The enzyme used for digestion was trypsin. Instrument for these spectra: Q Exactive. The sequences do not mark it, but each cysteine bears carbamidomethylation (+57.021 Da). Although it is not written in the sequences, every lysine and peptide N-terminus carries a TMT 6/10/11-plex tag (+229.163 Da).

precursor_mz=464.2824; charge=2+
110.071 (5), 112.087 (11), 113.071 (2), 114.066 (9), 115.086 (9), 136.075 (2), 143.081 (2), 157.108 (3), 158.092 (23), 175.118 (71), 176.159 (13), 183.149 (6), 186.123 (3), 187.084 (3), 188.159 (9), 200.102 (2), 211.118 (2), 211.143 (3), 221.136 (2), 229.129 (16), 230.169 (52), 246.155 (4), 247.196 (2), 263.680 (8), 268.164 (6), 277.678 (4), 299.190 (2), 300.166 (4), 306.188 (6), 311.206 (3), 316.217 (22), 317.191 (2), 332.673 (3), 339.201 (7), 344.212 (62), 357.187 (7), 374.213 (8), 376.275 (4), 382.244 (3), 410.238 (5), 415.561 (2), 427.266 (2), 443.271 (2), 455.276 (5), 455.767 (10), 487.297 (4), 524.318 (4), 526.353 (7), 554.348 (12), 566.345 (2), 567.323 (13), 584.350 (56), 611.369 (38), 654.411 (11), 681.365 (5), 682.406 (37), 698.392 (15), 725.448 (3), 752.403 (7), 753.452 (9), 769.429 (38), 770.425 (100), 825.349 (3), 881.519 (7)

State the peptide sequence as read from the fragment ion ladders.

In neutral form, the 2+ precursor at m/z 464.2824 has a mass of 926.550 Da.

y ladder, starting at 19.018 for water plus a proton, read from the C-terminus:
y1 175.118: +156.100 = R
y2 246.155: +71.037 = A
y3 317.191: +71.036 = A
y4 374.213: +57.022 = G
y5 487.297: +113.084 = L/I
y6 584.350: +97.053 = P
How far from the last y ion to MH+? 343.21 = N with the terminal +229.16

Take a proton (1.007) as the start and read the b series from the N-terminus:
b1 344.212: +343.205 = N with the terminal +229.16
b3 554.348: +210.136 = a gap that may be L/I + P (this step gives no order)
b4 611.369: +57.021 = G
b5 682.406: +71.037 = A
Step from the final b ion to the whole peptide (MH+ - H2O): 227.14 = a gap that may be A + R, or L/I + N, or Q + V (this step gives no order)

The peptide NPLGAAR is the match, with a theoretical mass of 926.550 Da. Telling L from I takes more than these masses.

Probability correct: 99%
Labelled peaks:
mz,ion
112.09,imm. R-NH3
115.09,AA-CO internal
143.08,AA internal
157.11,y1-H2O
158.09,y1-NH3
175.12,y1
183.15,PL-CO internal
200.10,GAA internal
211.14,PL internal
229.13,y2-NH3
230.17,tag ion
246.16,y2
268.16,PLG internal
300.17,y3-NH3
316.22,a1
317.19,y3
339.20,PLGA internal
344.21,b1
357.19,y4-NH3
374.21,y4
410.24,PLGAA internal
455.28,prec-H2O^2
455.77,prec-NH3^2
487.30,y5
526.35,a3
554.35,b3
567.32,y6-NH3
584.35,y6
611.37,b4
654.41,a5
682.41,b5